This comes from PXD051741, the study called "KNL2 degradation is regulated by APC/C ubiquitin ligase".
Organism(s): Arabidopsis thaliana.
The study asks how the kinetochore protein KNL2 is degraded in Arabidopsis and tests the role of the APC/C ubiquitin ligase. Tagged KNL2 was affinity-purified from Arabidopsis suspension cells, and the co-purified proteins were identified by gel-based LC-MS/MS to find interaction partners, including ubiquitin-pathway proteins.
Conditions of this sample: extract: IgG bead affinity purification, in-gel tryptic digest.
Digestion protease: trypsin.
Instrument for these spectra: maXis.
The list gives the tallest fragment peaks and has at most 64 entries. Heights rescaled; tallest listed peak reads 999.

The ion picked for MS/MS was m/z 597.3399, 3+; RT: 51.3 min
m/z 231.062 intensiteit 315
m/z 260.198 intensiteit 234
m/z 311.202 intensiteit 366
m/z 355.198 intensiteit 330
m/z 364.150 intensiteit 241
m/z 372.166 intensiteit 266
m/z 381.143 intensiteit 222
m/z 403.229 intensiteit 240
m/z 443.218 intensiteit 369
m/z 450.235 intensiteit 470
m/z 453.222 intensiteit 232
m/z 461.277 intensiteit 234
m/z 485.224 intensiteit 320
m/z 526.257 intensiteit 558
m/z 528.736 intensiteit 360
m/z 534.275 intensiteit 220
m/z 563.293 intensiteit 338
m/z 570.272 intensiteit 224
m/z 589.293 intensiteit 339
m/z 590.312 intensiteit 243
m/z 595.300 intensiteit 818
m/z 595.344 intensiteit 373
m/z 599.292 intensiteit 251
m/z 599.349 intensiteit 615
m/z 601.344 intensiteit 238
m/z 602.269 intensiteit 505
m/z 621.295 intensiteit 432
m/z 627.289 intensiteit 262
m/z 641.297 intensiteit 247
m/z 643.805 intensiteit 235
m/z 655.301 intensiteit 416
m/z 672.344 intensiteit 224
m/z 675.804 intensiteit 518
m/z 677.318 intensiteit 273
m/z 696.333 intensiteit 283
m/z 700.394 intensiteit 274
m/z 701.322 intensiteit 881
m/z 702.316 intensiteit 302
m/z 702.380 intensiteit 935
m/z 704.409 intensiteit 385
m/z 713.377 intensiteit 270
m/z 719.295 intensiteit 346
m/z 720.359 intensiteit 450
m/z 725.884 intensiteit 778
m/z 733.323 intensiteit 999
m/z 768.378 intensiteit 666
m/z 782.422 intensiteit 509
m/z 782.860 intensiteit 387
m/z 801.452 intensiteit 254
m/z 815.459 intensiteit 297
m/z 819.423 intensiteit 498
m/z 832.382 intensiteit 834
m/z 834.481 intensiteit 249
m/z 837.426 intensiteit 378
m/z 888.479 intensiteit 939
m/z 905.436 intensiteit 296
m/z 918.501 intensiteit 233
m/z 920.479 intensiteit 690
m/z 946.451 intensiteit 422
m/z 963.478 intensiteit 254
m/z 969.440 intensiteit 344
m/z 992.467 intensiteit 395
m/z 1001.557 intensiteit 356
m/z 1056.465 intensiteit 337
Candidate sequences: {"LLLPNTHISVIGEIDR": "90%"}
Chemical formula: C80H136N22O24
Explained intensity: 17%
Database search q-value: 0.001
Measured neutral mass: 1788.998 Da
Order taken from the database: P4-H7, G12-E13, I14-R16
Ion assignments: 403.229 (y3), 589.293 (y5), 702.380 (y6), 725.884 (y13^2), 782.422 (y14^2), 801.452 (y7), 888.479 (y8), 1001.557 (y9)